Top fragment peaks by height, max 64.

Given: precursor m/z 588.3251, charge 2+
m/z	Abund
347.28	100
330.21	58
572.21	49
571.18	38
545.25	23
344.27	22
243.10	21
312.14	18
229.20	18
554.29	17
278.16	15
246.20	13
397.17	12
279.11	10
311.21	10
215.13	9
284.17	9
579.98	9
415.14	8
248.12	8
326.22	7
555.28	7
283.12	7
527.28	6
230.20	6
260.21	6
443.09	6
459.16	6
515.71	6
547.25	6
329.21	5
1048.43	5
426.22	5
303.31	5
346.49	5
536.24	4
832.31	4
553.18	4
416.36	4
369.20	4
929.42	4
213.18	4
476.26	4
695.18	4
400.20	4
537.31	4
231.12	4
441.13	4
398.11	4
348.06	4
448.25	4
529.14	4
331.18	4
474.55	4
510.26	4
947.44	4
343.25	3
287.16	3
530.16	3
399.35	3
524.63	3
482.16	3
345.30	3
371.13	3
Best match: KTDHFVSLTK (highly likely, 90%)
Modified residues: none
Chemical formula: C53H86N14O16
Precursor error: +0.9 ppm
Explained intensity: 8%
Bond coverage: 4 of 9
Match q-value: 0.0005
Source protein: Ferri-bacillibactin esterase BesA (besA, O32102)
Location: 200-209
Organism: Bacillus subtilis
Neutral mass: 1174.636 Da
Annotated peaks:
  213.18 b2-NH3+
  248.12 y2+
  343.25 y3-H2O+
  344.27 y3-NH3+
  448.25 y4+
  482.16 b4+
  547.25 y5+
  929.42 y8-NH3+

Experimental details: The sample comes from Bacillus subtilis subsp. subtilis NCIB 3610 = ATCC 6051 = DSM 10. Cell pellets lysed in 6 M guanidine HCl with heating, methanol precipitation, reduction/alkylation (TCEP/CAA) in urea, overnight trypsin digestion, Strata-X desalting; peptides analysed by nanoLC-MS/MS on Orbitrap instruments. Experimental condition: strain: NCIB 3610; material: pellicle biofilm cells; time: 32 h. The proteins underwent trypsin digestion. Spectra were acquired by HCD fragmentation. Fragments were measured at unit resolution, so match them within 0.5 m/z.